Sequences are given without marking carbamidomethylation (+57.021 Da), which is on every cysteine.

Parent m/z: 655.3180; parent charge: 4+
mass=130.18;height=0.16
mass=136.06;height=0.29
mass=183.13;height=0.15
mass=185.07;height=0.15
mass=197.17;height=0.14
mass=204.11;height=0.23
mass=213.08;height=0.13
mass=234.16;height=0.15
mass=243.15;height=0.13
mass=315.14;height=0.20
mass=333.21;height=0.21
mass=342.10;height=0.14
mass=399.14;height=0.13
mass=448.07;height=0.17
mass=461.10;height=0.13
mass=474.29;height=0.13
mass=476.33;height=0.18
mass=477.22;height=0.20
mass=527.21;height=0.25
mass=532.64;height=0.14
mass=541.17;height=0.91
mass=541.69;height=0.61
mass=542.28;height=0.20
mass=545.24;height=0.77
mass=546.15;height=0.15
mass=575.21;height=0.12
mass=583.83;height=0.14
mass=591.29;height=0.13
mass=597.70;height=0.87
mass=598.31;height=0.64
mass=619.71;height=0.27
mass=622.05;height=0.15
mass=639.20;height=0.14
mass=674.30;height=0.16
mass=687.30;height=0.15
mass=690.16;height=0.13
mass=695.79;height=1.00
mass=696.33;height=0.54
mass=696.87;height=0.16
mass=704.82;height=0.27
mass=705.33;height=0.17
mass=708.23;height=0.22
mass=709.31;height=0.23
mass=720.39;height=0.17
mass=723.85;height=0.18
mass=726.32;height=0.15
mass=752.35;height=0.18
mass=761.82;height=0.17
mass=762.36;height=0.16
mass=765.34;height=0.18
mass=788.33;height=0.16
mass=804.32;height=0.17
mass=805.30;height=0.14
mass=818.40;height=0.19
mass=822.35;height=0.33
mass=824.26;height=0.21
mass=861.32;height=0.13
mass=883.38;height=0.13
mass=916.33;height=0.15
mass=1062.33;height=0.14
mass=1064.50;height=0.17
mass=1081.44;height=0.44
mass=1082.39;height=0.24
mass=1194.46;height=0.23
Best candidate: SLFHHSDQELLTLFQNYPDEGK, probability 99%
Modified residues: none
Calculated monoisotopic mass: 2617.2449 Da
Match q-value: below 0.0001
Fragment assignments:
mass=130.18;height=0.16 = none
mass=136.06;height=0.29 = imm Y
mass=183.13;height=0.15 = b2-H2O+
mass=185.07;height=0.15 = none
mass=197.17;height=0.14 = none
mass=204.11;height=0.23 = y2+
mass=213.08;height=0.13 = none
mass=234.16;height=0.15 = none
mass=243.15;height=0.13 = b4++
mass=315.14;height=0.20 = y3-H2O+
mass=333.21;height=0.21 = y3+
mass=342.10;height=0.14 = none
mass=399.14;height=0.13 = none
mass=448.07;height=0.17 = y4+
mass=461.10;height=0.13 = none
mass=474.29;height=0.13 = none
mass=476.33;height=0.18 = none
mass=477.22;height=0.20 = none
mass=527.21;height=0.25 = y5-H2O+
mass=532.64;height=0.14 = none
mass=541.17;height=0.91 = b9++
mass=541.69;height=0.61 = none
mass=542.28;height=0.20 = none
mass=545.24;height=0.77 = y5+
mass=546.15;height=0.15 = y5+ isotope
mass=575.21;height=0.12 = none
mass=583.83;height=0.14 = none
mass=591.29;height=0.13 = none
mass=597.70;height=0.87 = b10++
mass=598.31;height=0.64 = none
mass=619.71;height=0.27 = none
mass=622.05;height=0.15 = none
mass=639.20;height=0.14 = none
mass=674.30;height=0.16 = none
mass=687.30;height=0.15 = none
mass=690.16;height=0.13 = none
mass=695.79;height=1.00 = b12-H2O++
mass=696.33;height=0.54 = none
mass=696.87;height=0.16 = none
mass=704.82;height=0.27 = b12++
mass=705.33;height=0.17 = none
mass=708.23;height=0.22 = y6+
mass=709.31;height=0.23 = b6+
mass=720.39;height=0.17 = none
mass=723.85;height=0.18 = none
mass=726.32;height=0.15 = none
mass=752.35;height=0.18 = none
mass=761.82;height=0.17 = b13++
mass=762.36;height=0.16 = none
mass=765.34;height=0.18 = none
mass=788.33;height=0.16 = none
mass=804.32;height=0.17 = y7-H2O+
mass=805.30;height=0.14 = none
mass=818.40;height=0.19 = none
mass=822.35;height=0.33 = y7+
mass=824.26;height=0.21 = b7+
mass=861.32;height=0.13 = none
mass=883.38;height=0.13 = none
mass=916.33;height=0.15 = none
mass=1062.33;height=0.14 = none
mass=1064.50;height=0.17 = none
mass=1081.44;height=0.44 = b9+
mass=1082.39;height=0.24 = b9+ isotope
mass=1194.46;height=0.23 = b10+

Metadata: Sampled organism(s): Trichodesmium erythraeum IMS101. Sample conditions: strain: IMS101. The proteins were cleaved with trypsin. Acquired on Orbitrap Fusion. Fragments were measured at unit resolution, so match them within 0.5 m/z.